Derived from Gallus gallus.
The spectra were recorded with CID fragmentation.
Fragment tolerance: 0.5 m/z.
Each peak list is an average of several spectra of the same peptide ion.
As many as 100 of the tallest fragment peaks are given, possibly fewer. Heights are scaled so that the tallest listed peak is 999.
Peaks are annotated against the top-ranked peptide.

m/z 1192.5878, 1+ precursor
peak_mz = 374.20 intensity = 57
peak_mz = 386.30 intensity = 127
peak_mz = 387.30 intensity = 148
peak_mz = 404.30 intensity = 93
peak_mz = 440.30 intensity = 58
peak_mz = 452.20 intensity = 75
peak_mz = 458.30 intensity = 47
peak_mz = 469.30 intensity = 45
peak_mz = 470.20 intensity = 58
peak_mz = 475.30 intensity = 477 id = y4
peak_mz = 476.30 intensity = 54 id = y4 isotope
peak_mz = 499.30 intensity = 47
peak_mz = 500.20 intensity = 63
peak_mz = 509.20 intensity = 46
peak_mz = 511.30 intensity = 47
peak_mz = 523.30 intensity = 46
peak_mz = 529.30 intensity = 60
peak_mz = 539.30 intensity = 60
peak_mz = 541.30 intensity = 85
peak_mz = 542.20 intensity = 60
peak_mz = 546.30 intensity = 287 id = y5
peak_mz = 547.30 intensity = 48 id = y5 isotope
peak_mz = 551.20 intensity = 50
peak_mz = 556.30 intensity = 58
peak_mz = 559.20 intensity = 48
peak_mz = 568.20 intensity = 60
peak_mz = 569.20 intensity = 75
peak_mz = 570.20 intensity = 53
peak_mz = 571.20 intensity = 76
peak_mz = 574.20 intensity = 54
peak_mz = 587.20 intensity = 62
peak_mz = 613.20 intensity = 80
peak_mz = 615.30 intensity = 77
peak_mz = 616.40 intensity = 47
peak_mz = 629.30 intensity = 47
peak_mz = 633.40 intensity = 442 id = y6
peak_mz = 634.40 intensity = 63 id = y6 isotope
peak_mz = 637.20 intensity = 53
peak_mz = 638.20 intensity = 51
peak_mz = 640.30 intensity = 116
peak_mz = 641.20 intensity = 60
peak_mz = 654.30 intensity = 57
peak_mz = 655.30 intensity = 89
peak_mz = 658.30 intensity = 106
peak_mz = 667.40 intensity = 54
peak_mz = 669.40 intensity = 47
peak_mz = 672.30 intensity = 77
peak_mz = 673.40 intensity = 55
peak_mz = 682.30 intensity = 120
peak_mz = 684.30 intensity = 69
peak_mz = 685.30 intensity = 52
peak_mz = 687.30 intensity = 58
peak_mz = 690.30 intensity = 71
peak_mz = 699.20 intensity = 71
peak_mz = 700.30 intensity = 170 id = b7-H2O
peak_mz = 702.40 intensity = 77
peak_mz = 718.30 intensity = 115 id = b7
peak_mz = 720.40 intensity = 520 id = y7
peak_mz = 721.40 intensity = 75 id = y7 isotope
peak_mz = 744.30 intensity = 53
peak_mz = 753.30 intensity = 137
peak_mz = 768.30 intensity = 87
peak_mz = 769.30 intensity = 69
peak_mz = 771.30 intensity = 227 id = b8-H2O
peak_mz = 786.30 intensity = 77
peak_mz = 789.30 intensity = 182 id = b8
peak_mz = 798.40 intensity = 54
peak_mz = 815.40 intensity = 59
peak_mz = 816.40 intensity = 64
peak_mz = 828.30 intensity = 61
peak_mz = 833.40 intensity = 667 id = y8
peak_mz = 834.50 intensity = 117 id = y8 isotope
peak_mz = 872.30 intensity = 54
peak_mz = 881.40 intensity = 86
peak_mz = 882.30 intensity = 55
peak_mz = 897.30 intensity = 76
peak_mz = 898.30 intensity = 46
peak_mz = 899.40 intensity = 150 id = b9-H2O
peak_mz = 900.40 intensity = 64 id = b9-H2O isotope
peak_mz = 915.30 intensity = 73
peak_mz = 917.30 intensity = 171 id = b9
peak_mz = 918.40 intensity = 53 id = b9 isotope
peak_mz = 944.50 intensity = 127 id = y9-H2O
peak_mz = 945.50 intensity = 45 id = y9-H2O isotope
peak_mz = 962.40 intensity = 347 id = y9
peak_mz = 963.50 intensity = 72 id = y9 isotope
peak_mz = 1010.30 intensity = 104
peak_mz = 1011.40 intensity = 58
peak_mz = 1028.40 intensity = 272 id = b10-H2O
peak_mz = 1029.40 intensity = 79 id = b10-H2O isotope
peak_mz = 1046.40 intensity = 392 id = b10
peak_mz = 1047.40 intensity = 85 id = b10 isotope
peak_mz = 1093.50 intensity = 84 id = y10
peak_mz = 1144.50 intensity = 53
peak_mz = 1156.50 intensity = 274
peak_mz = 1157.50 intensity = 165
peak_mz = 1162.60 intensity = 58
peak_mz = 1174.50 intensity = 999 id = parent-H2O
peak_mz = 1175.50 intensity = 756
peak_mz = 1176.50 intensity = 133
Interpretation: VMELSSAAQEK 0.99
From protein: Apolipoprotein B (APOB, P11682) | Position in protein: 263-273 | Organism: Gallus gallus | Order not fixed by the main ion series: none